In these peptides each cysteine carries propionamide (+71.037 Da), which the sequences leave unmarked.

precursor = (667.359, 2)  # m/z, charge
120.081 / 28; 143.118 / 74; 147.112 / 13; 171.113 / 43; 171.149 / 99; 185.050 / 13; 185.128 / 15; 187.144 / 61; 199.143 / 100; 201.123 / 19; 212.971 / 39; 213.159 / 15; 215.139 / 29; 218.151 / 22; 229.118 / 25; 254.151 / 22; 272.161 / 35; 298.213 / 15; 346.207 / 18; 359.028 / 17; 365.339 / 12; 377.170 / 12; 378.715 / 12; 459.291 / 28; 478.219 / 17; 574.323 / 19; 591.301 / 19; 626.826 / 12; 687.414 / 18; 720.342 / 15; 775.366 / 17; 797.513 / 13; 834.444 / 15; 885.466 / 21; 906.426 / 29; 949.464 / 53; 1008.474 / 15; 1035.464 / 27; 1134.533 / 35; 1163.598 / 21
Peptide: AVTLDM[+15.9949]LDLGAAK, 99%
Modified residues: oxidation on M6 | Formula: C57H100N14O20S | Explained intensity: 38% | Backbone bonds with an ion: 10 of 12 | Observed mass: 1332.703 Da | Order not shown by the fragments: A1-V2, G10-A11
What each peak is:
143.118	a2
147.112	y1
171.113	b2
201.123	y2-NH3
218.151	y2
254.151	b3-H2O
272.161	b3
346.207	y4
459.291	y5
574.323	y6
687.414	y7
834.444	y8
885.466	y9-CH4SO
949.464	y9
1163.598	y11

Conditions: Derived from Bos taurus. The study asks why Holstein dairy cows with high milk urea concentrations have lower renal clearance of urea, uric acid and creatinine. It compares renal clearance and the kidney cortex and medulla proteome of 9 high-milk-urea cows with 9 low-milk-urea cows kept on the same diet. Sample conditions: strain: German Holstein; material: kidney cortex and medulla; medium: total mixed ration, 15% crude protein. Proteins were subjected to digestion with trypsin. Mass spectrometer: Q Exactive HF.